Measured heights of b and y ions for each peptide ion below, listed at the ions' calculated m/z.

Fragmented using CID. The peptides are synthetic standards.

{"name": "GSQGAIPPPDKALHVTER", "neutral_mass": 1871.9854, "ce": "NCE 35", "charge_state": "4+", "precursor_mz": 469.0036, "mzs": [145.061, 175.119, 203.108, 214.450, 252.145, 252.642, 273.119, 304.162, 318.522, 321.172, 330.141, 389.216, 401.178, 405.209, 413.233, 421.567, 453.917, 457.246, 477.280, 490.268, 491.612, 504.278, 514.262, 515.291, 534.298, 534.793, 566.965, 583.320, 605.995, 611.315, 631.846, 641.337, 680.373, 685.365, 708.367, 736.915, 754.421, 772.433, 805.420, 825.458, 864.973], "intensities": [2, 1, 1, 1, 1, 1, 3, 1, 1, 1, 2, 1, 4, 2, 1, 2, 29, 2, 1, 1, 16, 1, 4, 11, 100, 100, 1, 11, 1, 1, 10, 1, 12, 1, 1, 1, 1, 1, 1, 1, 1], "ann": ["b2", "y1", "y3++", "y5+++", "y6+++", "y4++", "b3", "y2", "y8+++", "y5++", "b4", "y10+++", "b5", "y3", "y7++", "y11+++", "y12+++", "b14+++", "y8++", "b15+++", "y13+++", "y4", "b6", "y14+++", "y15+++", "y9++", "b17+++", "y10++", "y17+++", "b7", "y11++", "y5", "y12++", "b14++", "b8", "y13++", "y6", "y14++", "b9", "y7", "y16++"]}

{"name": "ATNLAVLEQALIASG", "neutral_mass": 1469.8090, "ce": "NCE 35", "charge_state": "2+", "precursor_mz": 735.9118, "mzs": [234.108, 287.135, 347.193, 400.219, 460.277, 471.256, 531.314, 570.325, 659.372, 683.409, 788.415, 812.451, 901.499, 940.510, 1000.567, 1011.547, 1071.604, 1124.631, 1184.688, 1237.715, 1298.731, 1308.752, 1395.784, 1399.779], "intensities": [7, 1, 6, 5, 6, 14, 8, 84, 30, 43, 37, 17, 100, 13, 15, 15, 7, 33, 1, 52, 2, 18, 1, 1], "ann": ["y3", "b3", "y4", "b4", "y5", "b5", "y6", "b6", "y7", "b7", "y8", "b8", "y9", "b9", "y10", "b10", "y11", "b11", "y12", "b12", "y13", "b13", "b14", "y14"]}

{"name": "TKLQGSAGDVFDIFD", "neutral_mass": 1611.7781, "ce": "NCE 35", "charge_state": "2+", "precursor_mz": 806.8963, "mzs": [230.150, 281.113, 343.234, 372.206, 394.197, 471.293, 479.254, 509.224, 528.314, 552.788, 610.301, 615.346, 656.293, 666.843, 686.383, 740.378, 743.405, 755.361, 756.372, 858.432, 870.388, 927.409, 957.500, 998.447, 1085.479, 1104.568, 1142.500, 1219.595, 1270.559, 1332.679, 1383.643, 1479.748], "intensities": [2, 38, 3, 1, 6, 10, 1, 6, 3, 2, 28, 12, 19, 37, 16, 77, 5, 9, 4, 24, 1, 8, 44, 9, 7, 41, 20, 35, 5, 100, 14, 1], "ann": ["b2", "y2", "b3", "b8++", "y3", "b4", "b10++", "y4", "b5", "b11++", "b12++", "b6", "y5", "b13++", "b7", "b14++", "b8", "y6", "y14++", "b9", "y7", "y8", "b10", "y9", "y10", "b11", "y11", "b12", "y12", "b13", "y13", "b14"]}

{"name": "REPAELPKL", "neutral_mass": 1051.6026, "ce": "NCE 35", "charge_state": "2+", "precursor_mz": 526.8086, "mzs": [235.670, 260.197, 286.151, 292.145, 300.192, 335.710, 348.687, 357.250, 383.204, 384.237, 397.214, 448.758, 454.241, 461.261, 470.334, 583.283, 599.376, 670.413, 696.367, 767.466, 793.420, 896.509, 921.515], "intensities": [1, 5, 3, 1, 1, 1, 2, 25, 1, 1, 3, 1, 2, 6, 32, 27, 1, 1, 100, 2, 2, 1, 3], "ann": ["y4++", "y2", "b2", "b5++", "y5++", "y6++", "b6++", "y3", "b3", "y7++", "b7++", "y8++", "b4", "b8++", "y4", "b5", "y5", "y6", "b6", "y7", "b7", "y8", "b8"]}

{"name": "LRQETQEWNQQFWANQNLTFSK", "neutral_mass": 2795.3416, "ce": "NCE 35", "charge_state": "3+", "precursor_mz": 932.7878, "mzs": [270.192, 298.176, 355.198, 381.213, 398.251, 419.227, 443.225, 476.248, 482.261, 527.294, 536.265, 593.286, 595.345, 604.807, 628.341, 657.315, 678.341, 709.388, 721.345, 742.370, 756.400, 794.879, 806.399, 837.446, 863.421, 885.442, 887.918, 951.489, 956.460, 980.458, 1022.527, 1044.488, 1071.522, 1085.011, 1101.509, 1158.051, 1185.565, 1200.056, 1208.575, 1208.606, 1264.085, 1313.623, 1342.136, 1355.674, 1441.682, 1483.733, 1588.750, 1611.791, 1725.834, 1774.830, 1845.867, 1911.914, 1959.910], "intensities": [1, 1, 2, 16, 2, 1, 1, 3, 33, 9, 5, 6, 11, 14, 7, 15, 10, 24, 32, 8, 11, 66, 9, 19, 18, 25, 44, 64, 12, 17, 89, 20, 21, 5, 14, 66, 13, 13, 100, 100, 5, 11, 3, 35, 10, 7, 12, 3, 1, 1, 1, 1, 1], "ann": ["b2", "y5++", "y6++", "y3", "b3", "y7++", "b7++", "y8++", "y4", "b4", "b8++", "b9++", "y5", "y10++", "b5", "b10++", "y11++", "y6", "b11++", "y12++", "b6", "b12++", "y13++", "y7", "y14++", "b7", "b13++", "y8", "y15++", "b15++", "y9", "b16++", "b8", "y17++", "b17++", "b18++", "b9", "y19++", "b19++", "y10", "y20++", "b10", "y21++", "y11", "b11", "y12", "b12", "y13", "y14", "b13", "b14", "y15", "b15"]}

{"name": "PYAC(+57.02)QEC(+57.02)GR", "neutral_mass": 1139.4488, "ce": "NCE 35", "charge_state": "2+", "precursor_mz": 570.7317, "mzs": [175.119, 232.140, 261.110, 261.123, 325.140, 332.160, 392.171, 405.155, 440.674, 492.191, 521.214, 522.205, 620.250, 649.272, 749.292, 809.303, 880.340, 909.323, 966.344, 1043.403], "intensities": [1, 3, 23, 23, 1, 13, 14, 4, 2, 8, 15, 11, 4, 17, 7, 40, 100, 2, 1, 15], "ann": ["y1", "y2", "y4++", "b2", "y5++", "b3", "y3", "y6++", "y7++", "b4", "y4", "y8++", "b5", "y5", "b6", "y6", "y7", "b7", "b8", "y8"]}

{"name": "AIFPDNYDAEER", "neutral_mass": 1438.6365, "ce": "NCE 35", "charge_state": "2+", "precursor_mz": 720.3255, "mzs": [304.162, 332.197, 429.250, 433.204, 504.241, 544.277, 554.731, 619.268, 628.265, 658.320, 782.332, 821.383, 896.374, 936.410, 1007.447, 1011.401, 1108.454, 1136.490, 1255.523, 1265.532], "intensities": [1, 7, 1, 1, 3, 1, 67, 5, 100, 2, 2, 1, 2, 1, 1, 2, 50, 1, 4, 1], "ann": ["y2", "b3", "b4", "y3", "y4", "b5", "y9++", "y5", "y10++", "b6", "y6", "b7", "y7", "b8", "b9", "y8", "y9", "b10", "y10", "b11"]}

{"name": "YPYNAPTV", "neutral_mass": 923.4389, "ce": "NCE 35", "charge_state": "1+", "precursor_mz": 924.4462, "mzs": [261.123, 316.187, 387.224, 424.187, 501.267, 538.230, 609.267, 664.330, 706.320, 761.383, 807.367], "intensities": [1, 15, 4, 5, 3, 12, 100, 3, 3, 8, 13], "ann": ["b2", "y3", "y4", "b3", "y5", "b4", "b5", "y6", "b6", "y7", "b7"]}

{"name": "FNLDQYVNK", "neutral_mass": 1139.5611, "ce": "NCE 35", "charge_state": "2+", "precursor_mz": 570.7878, "mzs": [261.156, 262.119, 262.147, 326.177, 360.224, 375.203, 383.690, 440.232, 490.230, 497.254, 523.287, 618.288, 651.346, 766.373, 781.352, 879.457, 880.420, 993.500, 994.463], "intensities": [25, 57, 57, 1, 12, 17, 1, 4, 14, 5, 18, 9, 24, 70, 9, 100, 54, 8, 12], "ann": ["y2", "b2", "y4++", "y5++", "y3", "b3", "y6++", "y7++", "b4", "y8++", "y4", "b5", "y5", "y6", "b6", "y7", "b7", "y8", "b8"]}

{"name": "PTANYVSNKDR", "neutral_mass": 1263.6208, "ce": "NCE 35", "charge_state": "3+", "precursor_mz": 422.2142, "mzs": [145.577, 175.119, 199.108, 209.624, 266.646, 270.145, 290.146, 310.162, 359.696, 384.188, 418.241, 488.248, 498.249, 532.284, 533.767, 547.251, 584.291, 619.316, 646.320, 718.384, 733.352, 847.394, 881.448, 975.489, 995.490, 1090.516], "intensities": [1, 15, 11, 1, 4, 1, 7, 18, 5, 8, 1, 1, 11, 13, 100, 37, 98, 62, 4, 7, 1, 1, 2, 1, 1, 1], "ann": ["y2++", "y1", "b2", "y3++", "y4++", "b3", "y2", "y5++", "y6++", "b4", "y3", "b9++", "y8++", "y4", "y9++", "b5", "y10++", "y5", "b6", "y6", "b7", "b8", "y7", "b9", "y8", "b10"]}

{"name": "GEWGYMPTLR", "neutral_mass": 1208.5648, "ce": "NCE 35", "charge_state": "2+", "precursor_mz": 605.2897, "mzs": [175.119, 187.071, 288.203, 309.176, 373.151, 389.251, 430.172, 486.303, 512.258, 593.235, 617.344, 724.276, 780.407, 821.329, 837.429, 922.376, 1023.508, 1035.460], "intensities": [1, 2, 1, 1, 13, 3, 17, 63, 100, 32, 49, 45, 27, 1, 44, 1, 7, 4], "ann": ["y1", "b2", "y2", "y5++", "b3", "y3", "b4", "y4", "y8++", "b5", "y5", "b6", "y6", "b7", "y7", "b8", "y8", "b9"]}

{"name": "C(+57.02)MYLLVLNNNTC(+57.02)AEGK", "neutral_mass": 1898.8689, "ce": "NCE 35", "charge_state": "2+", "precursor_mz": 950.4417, "mzs": [292.078, 333.177, 404.214, 447.193, 455.142, 504.214, 564.245, 568.226, 610.290, 665.292, 681.310, 723.375, 779.335, 780.378, 870.426, 893.378, 893.462, 1007.421, 1007.505, 1120.505, 1121.548, 1219.574, 1235.591, 1332.658, 1336.639, 1445.742, 1496.669, 1567.707, 1608.805, 1696.749, 1753.771], "intensities": [2, 3, 10, 1, 22, 4, 13, 10, 2, 17, 34, 1, 21, 69, 4, 87, 87, 100, 100, 82, 42, 48, 7, 21, 7, 9, 6, 11, 1, 15, 5], "ann": ["b2", "y3", "y4", "y8++", "b3", "y9++", "y5", "b4", "y11++", "y6", "b5", "y13++", "y7", "b6", "y15++", "y8", "b7", "y9", "b8", "y10", "b9", "y11", "b10", "y12", "b11", "y13", "b12", "b13", "y14", "b14", "b15"]}

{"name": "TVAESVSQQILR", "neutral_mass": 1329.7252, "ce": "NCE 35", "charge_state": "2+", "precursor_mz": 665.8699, "mzs": [201.123, 272.160, 288.203, 401.203, 401.287, 422.256, 465.772, 488.235, 529.346, 530.293, 565.812, 587.304, 615.346, 657.404, 674.336, 744.436, 802.394, 843.505, 930.453, 930.537, 1043.537, 1059.579, 1130.616, 1156.621], "intensities": [7, 6, 30, 32, 32, 1, 3, 7, 33, 8, 49, 18, 1, 39, 2, 100, 8, 24, 45, 45, 19, 13, 30, 18], "ann": ["b2", "b3", "y2", "b4", "y3", "y7++", "y8++", "b5", "y4", "y9++", "y10++", "b6", "y11++", "y5", "b7", "y6", "b8", "y7", "b9", "y8", "b10", "y9", "y10", "b11"]}